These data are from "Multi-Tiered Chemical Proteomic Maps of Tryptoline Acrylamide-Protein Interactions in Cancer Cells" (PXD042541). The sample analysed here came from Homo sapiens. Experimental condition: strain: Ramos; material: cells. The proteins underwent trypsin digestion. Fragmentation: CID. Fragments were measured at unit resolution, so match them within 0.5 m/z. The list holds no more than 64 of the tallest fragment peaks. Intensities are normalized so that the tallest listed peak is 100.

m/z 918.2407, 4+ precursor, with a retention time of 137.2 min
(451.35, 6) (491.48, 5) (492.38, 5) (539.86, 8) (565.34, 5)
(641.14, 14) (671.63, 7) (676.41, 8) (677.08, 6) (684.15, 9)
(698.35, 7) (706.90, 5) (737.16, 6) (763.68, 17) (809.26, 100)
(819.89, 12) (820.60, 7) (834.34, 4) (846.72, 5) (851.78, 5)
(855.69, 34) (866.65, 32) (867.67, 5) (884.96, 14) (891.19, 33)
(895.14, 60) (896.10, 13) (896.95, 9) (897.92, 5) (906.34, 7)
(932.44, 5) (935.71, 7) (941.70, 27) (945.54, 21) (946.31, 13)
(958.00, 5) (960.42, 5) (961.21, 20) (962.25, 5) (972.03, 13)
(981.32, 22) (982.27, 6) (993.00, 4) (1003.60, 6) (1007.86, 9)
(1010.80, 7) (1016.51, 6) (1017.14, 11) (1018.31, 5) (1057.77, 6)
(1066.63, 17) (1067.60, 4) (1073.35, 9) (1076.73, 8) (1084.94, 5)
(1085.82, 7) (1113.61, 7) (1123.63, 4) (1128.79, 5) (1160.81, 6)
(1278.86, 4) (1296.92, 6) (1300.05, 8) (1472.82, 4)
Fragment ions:
y11^2 641.14
y12^2 676.41
b12^2 763.68
y15^2 809.26
b13^2 819.89
b5 834.34
b14^2 855.69
y16^2 866.65
b15^2 891.19
y17^2 895.14
b16^2 941.70
y18^2 945.54
b17-H2O^2 961.21
y19-H2O^2 972.03
y19^2 981.32
y20-H2O^2 or y20-NH3^2 1007.86
y20^2 1016.51
b7 1066.63
b7 13C 1067.60
y21^2 1073.35
Best candidate: (tmtpro)-ALTEDTMSSGDLLAATGDPPAAPRPAFVIPEVR
Certainty: 90%
Molecular formula: C155[13C]7H262N40[15N]2O52S
Error: +8.0 ppm
Matched intensity: 62%
Bonds covered: 11 of 32
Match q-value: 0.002
Protein's organism: Homo sapiens
Measured neutral mass: 3668.934 Da